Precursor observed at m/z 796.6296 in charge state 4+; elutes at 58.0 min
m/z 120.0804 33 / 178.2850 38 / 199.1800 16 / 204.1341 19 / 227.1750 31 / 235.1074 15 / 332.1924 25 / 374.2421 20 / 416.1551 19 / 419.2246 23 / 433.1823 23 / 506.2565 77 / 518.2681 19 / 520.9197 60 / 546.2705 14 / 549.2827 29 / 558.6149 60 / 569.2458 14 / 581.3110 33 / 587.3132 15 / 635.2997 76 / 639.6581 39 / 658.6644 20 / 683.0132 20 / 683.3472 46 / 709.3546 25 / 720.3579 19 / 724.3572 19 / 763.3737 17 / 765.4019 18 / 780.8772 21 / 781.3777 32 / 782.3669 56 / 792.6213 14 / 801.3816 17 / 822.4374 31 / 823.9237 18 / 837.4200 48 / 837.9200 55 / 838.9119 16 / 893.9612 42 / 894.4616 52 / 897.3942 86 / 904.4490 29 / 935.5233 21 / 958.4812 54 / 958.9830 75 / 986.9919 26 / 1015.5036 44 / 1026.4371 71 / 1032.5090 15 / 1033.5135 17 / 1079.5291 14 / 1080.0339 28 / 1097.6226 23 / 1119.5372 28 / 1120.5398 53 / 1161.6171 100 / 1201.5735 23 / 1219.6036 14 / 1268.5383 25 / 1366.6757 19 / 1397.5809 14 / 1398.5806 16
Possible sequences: {"M[Oxidation]RLEKEIETYHNLLEGGQEDFESSGAGK": "confident, 99%"}
Chemical formula: C135H211N37O50S | Calculated mass: 3182.4826 Da | Backbone bonds with an ion: 15 of 27 | Measured neutral mass: 3182.489 Da | Order not shown by the fragments: M1-E4, K5-N12, G25-A26, G27-K28
Peak assignments: [(120.0804, "Imm-F"), (199.1800, "int. LL-CO"), (204.1341, "y2"), (227.1750, "int. LL"), (332.1924, "y4"), (419.2246, "y5"), (506.2565, "y6"), (520.9197, "b12^3"), (546.2705, "b4"), (558.6149, "b13^3"), (635.2997, "y7"), (780.8772, "b12^2"), (781.3777, "b12^2+i"), (782.3669, "y8"), (801.3816, "b20^3"), (837.4200, "b13^2"), (837.9200, "b13^2+i"), (893.9612, "b14^2"), (894.4616, "b14^2+i"), (897.3942, "y9"), (958.4812, "b15^2"), (958.9830, "b15^2+i"), (986.9919, "b16^2"), (1015.5036, "b17^2"), (1026.4371, "y10"), (1079.5291, "b18^2"), (1080.0339, "b18^2+i"), (1201.5735, "b20^2"), (1268.5383, "y13"), (1397.5809, "y14"), (1398.5806, "y14+i")]

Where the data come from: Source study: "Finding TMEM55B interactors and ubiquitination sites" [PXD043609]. Taxon: Homo sapiens. The sample: strain: U2OS; material: cells; genotype: overexpression of TMEM55B-GFP; extract: GFP immunoprecipitation, gel bands. For digestion, trypsin was used. Setup: Orbitrap Fusion Lumos, HCD.